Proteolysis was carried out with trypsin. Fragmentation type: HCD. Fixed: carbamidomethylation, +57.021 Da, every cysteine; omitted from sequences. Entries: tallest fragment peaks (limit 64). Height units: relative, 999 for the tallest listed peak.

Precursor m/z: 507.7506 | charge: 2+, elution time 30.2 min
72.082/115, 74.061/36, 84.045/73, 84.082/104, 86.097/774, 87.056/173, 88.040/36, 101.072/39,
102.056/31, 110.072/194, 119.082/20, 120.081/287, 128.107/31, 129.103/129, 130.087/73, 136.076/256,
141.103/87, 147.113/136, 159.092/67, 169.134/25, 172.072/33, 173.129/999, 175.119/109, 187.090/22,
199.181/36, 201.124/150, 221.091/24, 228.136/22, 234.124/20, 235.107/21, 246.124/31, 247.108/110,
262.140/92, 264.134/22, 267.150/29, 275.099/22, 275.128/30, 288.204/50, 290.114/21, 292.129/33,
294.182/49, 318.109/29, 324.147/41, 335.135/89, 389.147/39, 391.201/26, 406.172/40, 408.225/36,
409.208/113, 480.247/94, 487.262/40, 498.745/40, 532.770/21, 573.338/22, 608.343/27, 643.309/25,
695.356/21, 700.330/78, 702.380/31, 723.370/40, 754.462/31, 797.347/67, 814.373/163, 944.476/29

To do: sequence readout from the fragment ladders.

The precursor ion (m/z 507.7506, charge 2+) has a neutral mass of 1013.487 Da.

y ions, from the C-terminus, starting at water plus a proton (19.018):
y1 147.113: +128.095 = K
y2 262.140: +115.027 = D
y3 409.208: +147.068 = F
y4 480.247: +71.039 = A
y5 643.309: +163.062 = Y
y6 700.330: +57.021 = G
y7 814.373: +114.043 = N
Mass difference, last y ion to MH+: 200.12 = maybe L/I + S, or T + V; order not shown

Partial sequence: [gap 200.12]NGYAFDK.

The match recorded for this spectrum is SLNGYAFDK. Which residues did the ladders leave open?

Gap 200.12 -> SL (200.116)
Peptide mass: 1013.482 Da (calculated).

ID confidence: 99%
Identified fragments: 147.113 y1, 262.140 y2, 409.208 y3, 480.247 y4, 643.309 y5, 700.330 y6, 814.373 y7, 201.124 b2, 129.103 y1-H2O, 130.087 y1-NH3, 391.201 y3-H2O, 797.347 y7-NH3, 173.129 a2, 498.745 precursor-H2O++, 172.072 int NG, 221.091 int GY, 228.136 int LN, 235.107 int YA, 292.129 int GYA, 335.135 int NGY, 406.172 int NGYA, 84.082 K-NH3 immonium, 86.097 L/I immonium, 87.056 N immonium, 88.040 D immonium, 120.081 F immonium, 136.076 Y immonium